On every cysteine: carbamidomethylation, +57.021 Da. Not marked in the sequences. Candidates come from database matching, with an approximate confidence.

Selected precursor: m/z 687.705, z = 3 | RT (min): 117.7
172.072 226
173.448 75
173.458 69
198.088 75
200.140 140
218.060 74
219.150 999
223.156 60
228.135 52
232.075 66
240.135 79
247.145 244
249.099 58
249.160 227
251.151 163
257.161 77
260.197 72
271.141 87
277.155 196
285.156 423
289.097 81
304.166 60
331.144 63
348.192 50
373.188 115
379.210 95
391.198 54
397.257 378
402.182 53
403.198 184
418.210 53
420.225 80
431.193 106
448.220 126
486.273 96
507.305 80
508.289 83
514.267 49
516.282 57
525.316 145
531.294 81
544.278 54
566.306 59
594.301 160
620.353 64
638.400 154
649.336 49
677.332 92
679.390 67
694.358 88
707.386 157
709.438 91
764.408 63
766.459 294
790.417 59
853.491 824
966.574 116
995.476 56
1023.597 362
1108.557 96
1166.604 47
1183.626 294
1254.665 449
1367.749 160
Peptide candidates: {"FVGNLYIACGISGALQHLK": "99%"}
PTMs: only the fixed ones
Molecular formula: C94H149N25O25S
Calculated monoisotopic mass: 2060.0877 Da
Bonds covered: 16 of 18
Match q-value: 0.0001
Protein: Rubredoxin (bcd, D5RDA0)
Protein positions: 498-516
Taxon: Fusobacterium nucleatum
Stretches of unproven order: F1-V2, L18-K19
Annotated peaks: 219.150 is a2 | 853.491 is y8 | 1254.665 is y12 | 285.156 is GNL internal | 397.257 is y3 | 1023.597 is y10 | 766.459 is y7 | 1183.626 is y11 | 247.145 is b2 | 249.160 is LY-CO internal | 172.072 is GN internal | 277.155 is LY internal | 251.151 is HL internal | 1367.749 is y13 | 638.400 is y5 | 525.316 is y4 | 200.140 is NL-CO internal | 448.220 is GNLY internal | 966.574 is y9 | 379.210 is LQH internal | 677.332 is b6-NH3 | 709.438 is y6 | 694.358 is b6 | 271.141 is VGN internal | 508.289 is y4-NH3 | 289.097 is ACG internal | 531.294 is b5 | 507.305 is y4-H2O | 218.060 is CG internal | 260.197 is y2 | 232.075 is AC internal | 331.144 is CGI internal | 304.166 is b3 | 223.156 is HL-CO internal | 790.417 is b7-NH3 | 391.198 is NLY internal | 418.210 is b4 | 402.182 is IACG internal | 228.135 is NL internal | 348.192 is YIA internal | 514.267 is b5-NH3 | 1166.604 is y11-NH3

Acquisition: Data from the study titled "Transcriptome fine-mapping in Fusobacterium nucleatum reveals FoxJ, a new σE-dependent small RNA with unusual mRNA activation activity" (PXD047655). Sample origin: Fusobacterium nucleatum subsp. nucleatum ATCC 23726. Recorded for this sample: strain: ATCC 23726; material: cells; genome: NZ_CP028109.1. The digestion used trypsin. The spectra come from Orbitrap Fusion, and fragmentation was by HCD.